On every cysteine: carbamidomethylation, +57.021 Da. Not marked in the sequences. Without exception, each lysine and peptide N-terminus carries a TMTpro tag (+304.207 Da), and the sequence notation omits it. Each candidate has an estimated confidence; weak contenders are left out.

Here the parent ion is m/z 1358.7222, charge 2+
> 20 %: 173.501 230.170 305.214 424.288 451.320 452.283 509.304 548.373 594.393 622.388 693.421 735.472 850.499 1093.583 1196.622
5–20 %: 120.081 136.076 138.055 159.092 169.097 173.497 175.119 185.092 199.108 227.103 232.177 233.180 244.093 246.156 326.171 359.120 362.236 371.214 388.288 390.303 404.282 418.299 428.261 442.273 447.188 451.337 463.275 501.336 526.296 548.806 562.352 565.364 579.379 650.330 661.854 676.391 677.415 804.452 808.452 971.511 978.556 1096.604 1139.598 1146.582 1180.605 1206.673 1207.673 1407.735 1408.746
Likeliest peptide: FGLLDQDLSNIGPAYDNQK - confident
Modifications: only the fixed ones | Error: -2.4 ppm | Bond coverage: 16 of 18 | Source protein: ASH2 like histone lysine methyltransferase complex subunit (Ash2l, A0A0G2JT90) | Protein positions: 249-267 | Protein's organism: Rattus norvegicus | Measured neutral mass: 2715.430 Da | Stretches of unproven order: S9-N10, P13-A14
Matched peaks: 120.08 Imm-F, 136.08 Imm-Y, 169.10 PA internal, 244.09 DQ internal, 305.21 intact tag, 359.12 DQD internal, 424.29 a1, 447.19 PAYD internal, 451.32 y1, 452.28 b1, 509.30 b2, 562.35 y2-NH3, 579.38 y2, 594.39 a3, 622.39 b3, 676.39 y3-NH3, 693.42 y3, 735.47 b4, 808.45 y4, 850.50 b5, 971.51 y5, 978.56 b6, 1093.58 b7, 1139.60 y7, 1196.62 y8, 1206.67 b8, 1207.67 b8 M+1, 1407.74 b10

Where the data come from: Material from Rattus norvegicus was analysed. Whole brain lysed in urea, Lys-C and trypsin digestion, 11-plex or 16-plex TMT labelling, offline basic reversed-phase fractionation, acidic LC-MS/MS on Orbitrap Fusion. Enzymatic digestion was performed using trypsin. Recorded with HCD fragmentation (instrument: Orbitrap Fusion).